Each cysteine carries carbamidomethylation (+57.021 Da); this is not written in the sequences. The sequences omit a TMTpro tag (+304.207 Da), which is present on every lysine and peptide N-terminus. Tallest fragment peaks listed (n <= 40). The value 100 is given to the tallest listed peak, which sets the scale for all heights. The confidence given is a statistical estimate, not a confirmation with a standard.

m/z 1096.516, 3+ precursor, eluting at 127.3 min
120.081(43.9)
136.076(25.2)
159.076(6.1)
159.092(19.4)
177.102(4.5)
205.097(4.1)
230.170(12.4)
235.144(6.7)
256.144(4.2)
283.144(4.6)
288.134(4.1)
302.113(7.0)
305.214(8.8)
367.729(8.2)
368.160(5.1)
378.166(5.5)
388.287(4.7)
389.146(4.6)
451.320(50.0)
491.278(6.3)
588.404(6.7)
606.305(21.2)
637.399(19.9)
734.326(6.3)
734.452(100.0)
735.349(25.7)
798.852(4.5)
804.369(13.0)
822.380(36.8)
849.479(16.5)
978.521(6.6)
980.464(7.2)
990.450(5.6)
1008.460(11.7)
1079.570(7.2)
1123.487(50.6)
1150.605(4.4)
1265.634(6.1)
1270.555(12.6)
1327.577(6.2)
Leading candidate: GEDESWDFGTGAGFYVDATEDPWK (confidence 0.99)
Mods: only the fixed ones; Chemical formula: C137[13C]14H209N29[15N]4O49; Monoisotopic mass: 3286.5228 Da; Bond coverage: 16 of 23; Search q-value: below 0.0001; Taxon: Homo sapiens; Residues the ladder does not order: G1-E2, T10-V16
Assignments: 734.452 (y3), 1123.487 (b7), 451.320 (y1), 120.081 (imm F), 822.380 (b5), 735.349 (b4), 136.076 (imm Y), 606.305 (b3), 637.399 (y2), 159.092 (imm W), 849.479 (y4), 804.369 (b5-H2O), 1270.555 (b8), 1008.460 (b6), 305.214 (intact tag), 367.729 (y3^2+), 980.464 (a6), 1079.570 (y6), 302.113 (int. WD), 978.521 (y5), 491.278 (b2), 1327.577 (b9), 1265.634 (y8), 159.076 (int. GT), 990.450 (b6-H2O), 378.166 (int. YVD), 368.160 (int. GFY), 389.146 (int. SWD), 177.102 (int. FG-CO), 1150.605 (y7), 205.097 (int. FG)

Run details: Sample species: Homo sapiens. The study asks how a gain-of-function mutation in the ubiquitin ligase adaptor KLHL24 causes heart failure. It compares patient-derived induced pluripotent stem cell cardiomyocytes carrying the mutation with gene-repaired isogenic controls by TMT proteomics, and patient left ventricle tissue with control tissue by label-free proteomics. Enzymatic digestion was performed using trypsin. Spectra were recorded on Orbitrap Exploris 480 using HCD fragmentation.